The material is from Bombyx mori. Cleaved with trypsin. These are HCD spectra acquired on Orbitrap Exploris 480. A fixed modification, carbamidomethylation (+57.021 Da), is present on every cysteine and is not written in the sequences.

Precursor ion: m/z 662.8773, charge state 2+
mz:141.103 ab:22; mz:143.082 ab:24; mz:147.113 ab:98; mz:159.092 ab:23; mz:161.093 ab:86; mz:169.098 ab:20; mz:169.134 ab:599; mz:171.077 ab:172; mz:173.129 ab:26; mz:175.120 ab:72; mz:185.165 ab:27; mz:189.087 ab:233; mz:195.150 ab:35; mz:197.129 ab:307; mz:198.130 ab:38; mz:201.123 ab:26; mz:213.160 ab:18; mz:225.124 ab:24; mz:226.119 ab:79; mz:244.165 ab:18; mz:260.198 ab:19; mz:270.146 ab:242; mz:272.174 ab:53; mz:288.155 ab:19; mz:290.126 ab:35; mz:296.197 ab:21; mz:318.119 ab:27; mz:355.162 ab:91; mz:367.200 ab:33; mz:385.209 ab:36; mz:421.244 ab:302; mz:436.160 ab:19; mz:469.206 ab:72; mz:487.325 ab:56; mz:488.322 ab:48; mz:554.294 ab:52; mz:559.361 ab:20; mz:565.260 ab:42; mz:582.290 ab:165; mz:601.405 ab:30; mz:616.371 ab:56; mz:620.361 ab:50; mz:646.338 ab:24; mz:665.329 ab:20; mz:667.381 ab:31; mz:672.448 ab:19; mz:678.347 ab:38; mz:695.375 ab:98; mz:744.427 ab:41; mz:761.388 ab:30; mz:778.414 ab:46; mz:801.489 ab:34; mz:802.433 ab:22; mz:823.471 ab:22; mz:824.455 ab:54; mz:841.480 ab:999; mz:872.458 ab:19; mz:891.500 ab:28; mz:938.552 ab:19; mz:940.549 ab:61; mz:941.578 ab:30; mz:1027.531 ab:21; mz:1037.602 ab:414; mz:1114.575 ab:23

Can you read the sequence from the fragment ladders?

From precursor m/z 662.8773 and charge 2+, the neutral mass comes to 1323.740 Da.

The y ladder begins at 19.018 (water plus a proton) and is read from the C-terminus:
y1 147.113: +128.095 = K
y2 260.198: +113.085 = L/I
y4 487.325: +227.127 = a gap consistent with A + R, or L/I + N, or Q + V
y5 616.371: +129.046 = E
y6 744.427: +128.056 = Q
y7 841.480: +97.053 = P
y8 940.549: +99.069 = V
y9 1037.602: +97.053 = P
Subtracting the last y ion from MH+: 287.15 = a gap consistent with M + R, or T + W

The b series goes from the N-terminus, and its starting value is a proton (1.007):
b2 189.087: +188.080 = a gap consistent with G + M, or S + T
b3 288.155: +99.068 = V
b4 385.209: +97.054 = P

Partial sequence: <188.080>VPVPQE<227.127>LK. I and L are not distinguished.

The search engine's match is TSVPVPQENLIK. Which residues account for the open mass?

- TS: calculated 188.080, observed 188.080
- NL: calculated 227.127, observed 227.127
Its calculated mass is 1323.740 Da, and the precursor gives 1323.740.

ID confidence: secure
What each peak is:
mz,ion
147.11,y1
161.09,a2
169.13,VP-CO internal
171.08,b2-H2O
189.09,b2
197.13,VP internal
226.12,PQ internal
260.20,y2
270.15,b3-H2O
288.16,b3
296.20,VPV internal
355.16,PQE internal
367.20,b4-H2O
385.21,b4
421.24,y7^2+
469.21,PQEN internal
487.33,y4
582.29,PQENL internal
616.37,y5
665.33,PVPQEN internal
695.38,PQENLI internal
744.43,y6
823.47,y7-H2O
824.46,y7-NH3
841.48,y7
940.55,y8
1037.60,y9